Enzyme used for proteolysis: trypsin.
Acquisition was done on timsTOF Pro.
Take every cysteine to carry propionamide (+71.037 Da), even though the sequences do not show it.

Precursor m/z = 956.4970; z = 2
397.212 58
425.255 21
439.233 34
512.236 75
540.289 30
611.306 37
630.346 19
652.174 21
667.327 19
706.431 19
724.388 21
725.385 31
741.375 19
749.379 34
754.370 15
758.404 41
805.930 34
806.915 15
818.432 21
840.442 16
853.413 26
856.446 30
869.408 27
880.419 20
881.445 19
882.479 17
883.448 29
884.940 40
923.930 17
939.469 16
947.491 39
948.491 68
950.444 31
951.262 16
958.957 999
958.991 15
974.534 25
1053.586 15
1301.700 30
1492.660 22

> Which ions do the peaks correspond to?
- 512.236: y4
- 397.212: y3
- 758.404: b14²⁺
- 947.491: parent-H2O²⁺
- 611.306: y5
- 749.379: y13²⁺
- 805.930: y14²⁺
- 1301.700: b12
- 856.446: y15²⁺
- 883.448: b16²⁺
- 974.534: y8
- 724.388: y6
- 630.346: b6
- 881.445: b8

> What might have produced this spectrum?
{"SLTLNTNHGHILVDYSK": "99%"}